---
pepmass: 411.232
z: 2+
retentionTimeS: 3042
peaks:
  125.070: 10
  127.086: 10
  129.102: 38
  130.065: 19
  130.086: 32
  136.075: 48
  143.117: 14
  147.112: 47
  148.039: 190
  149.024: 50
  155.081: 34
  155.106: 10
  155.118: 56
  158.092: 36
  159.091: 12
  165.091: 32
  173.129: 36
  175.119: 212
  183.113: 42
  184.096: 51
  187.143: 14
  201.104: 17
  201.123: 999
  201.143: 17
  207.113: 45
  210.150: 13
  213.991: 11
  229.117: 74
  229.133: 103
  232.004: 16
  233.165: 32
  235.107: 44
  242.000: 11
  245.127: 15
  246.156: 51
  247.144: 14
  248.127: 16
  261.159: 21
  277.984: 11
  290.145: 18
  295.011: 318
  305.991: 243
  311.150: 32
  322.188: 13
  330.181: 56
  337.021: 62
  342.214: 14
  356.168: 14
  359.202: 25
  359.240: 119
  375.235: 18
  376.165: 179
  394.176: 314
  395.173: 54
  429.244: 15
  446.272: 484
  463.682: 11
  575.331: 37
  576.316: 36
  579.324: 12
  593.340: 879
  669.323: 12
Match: DLFSLAR (very high)
Modified residues: none
Chemical formula: C37H60N10O11
Calculated mass: 820.4443 Da
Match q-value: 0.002
Organism: Homo sapiens
Observed mass: 820.449 Da
Stretches of unproven order: D1-L2
Peak labels: 201.123 a2, 593.340 y5, 446.272 y4, 175.119 y1, 359.240 y3, 229.117 b2, 246.156 y2, 207.113 int FS-CO, 235.107 int FS, 575.331 y5-H2O, 158.092 y1-NH3, 576.316 y5-NH3, 233.165 int LF-CO, 261.159 int LF, 429.244 y4-NH3, 342.214 y3-NH3

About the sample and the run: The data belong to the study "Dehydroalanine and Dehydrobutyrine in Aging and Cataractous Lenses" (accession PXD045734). The sample material stems from Homo sapiens. Experimental condition: material: lens fiber cells; extract: urea-insoluble fraction; lens region: outer nucleus. Protein digestion was performed with trypsin. The spectra come from Q Exactive, and fragmentation was by HCD.